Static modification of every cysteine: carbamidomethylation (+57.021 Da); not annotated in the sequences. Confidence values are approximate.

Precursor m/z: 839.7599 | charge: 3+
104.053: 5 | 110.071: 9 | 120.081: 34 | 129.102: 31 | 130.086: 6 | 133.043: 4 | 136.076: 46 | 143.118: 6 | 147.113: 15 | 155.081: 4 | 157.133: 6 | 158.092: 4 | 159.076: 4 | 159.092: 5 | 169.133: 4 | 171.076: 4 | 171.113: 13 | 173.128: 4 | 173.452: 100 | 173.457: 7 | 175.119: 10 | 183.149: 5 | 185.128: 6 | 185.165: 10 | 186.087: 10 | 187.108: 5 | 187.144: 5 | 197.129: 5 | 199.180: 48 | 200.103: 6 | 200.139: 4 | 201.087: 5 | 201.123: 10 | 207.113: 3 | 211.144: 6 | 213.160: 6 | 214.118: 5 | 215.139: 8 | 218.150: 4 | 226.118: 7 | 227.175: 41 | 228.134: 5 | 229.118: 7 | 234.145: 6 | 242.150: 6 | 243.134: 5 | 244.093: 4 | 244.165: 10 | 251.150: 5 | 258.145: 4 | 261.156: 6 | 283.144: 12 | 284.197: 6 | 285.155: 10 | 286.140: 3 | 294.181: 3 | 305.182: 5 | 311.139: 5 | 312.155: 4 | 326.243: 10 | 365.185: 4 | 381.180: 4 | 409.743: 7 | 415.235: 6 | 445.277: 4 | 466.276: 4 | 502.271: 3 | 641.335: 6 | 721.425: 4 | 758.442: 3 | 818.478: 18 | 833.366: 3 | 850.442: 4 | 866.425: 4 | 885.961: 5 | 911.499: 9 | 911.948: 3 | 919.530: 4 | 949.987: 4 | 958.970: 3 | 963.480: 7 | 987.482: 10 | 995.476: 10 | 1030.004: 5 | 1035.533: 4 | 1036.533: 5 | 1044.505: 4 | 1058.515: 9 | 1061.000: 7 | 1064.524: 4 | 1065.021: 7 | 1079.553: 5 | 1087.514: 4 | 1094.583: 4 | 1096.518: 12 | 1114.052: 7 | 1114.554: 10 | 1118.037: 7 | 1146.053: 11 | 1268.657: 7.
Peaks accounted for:
* 147.113 = y1
* 234.145 = y2
* 365.185 = y3
* 641.335 = y5
* 958.970 = y16 2+
* 987.482 = y17 2+
* 1061.000 = y18 2+
* 1096.518 = y19 2+
* 1146.053 = y20 2+
* 227.175 = b2
* 326.243 = b3
* 129.102 = y1-H2O
* 130.086 = y1-NH3
* 1064.524 = y19-CH4SO 2+
* 1087.514 = y19-H2O 2+
* 1114.052 = y20-CH4SO 2+
* 199.180 = a2
* 284.197 = internal IVA
* 104.053 = imm M
* 133.043 = imm C(cam)
* 136.076 = imm Y
* 1065.021 = y19-CH4SO 2+ iso1
* 1114.554 = y20-CH4SO 2+ iso1
Rank 1: IIVAM[+15.9949]GSVTECLKETIDYLMSK 90%
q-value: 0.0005
Protein's organism: Sulfurospirillum multivorans
Precursor neutral mass: 2516.258 Da
Order not shown by the fragments: S7-D17, Y18-L19

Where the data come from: Species in the dataset: Sulfurospirillum multivorans and Sulfurospirillum cavolei NBRC 109482. The sample: material: cells; extract: crude extract, short SDS gel cleanup. Cleaved with trypsin. Acquired on Orbitrap Fusion with HCD.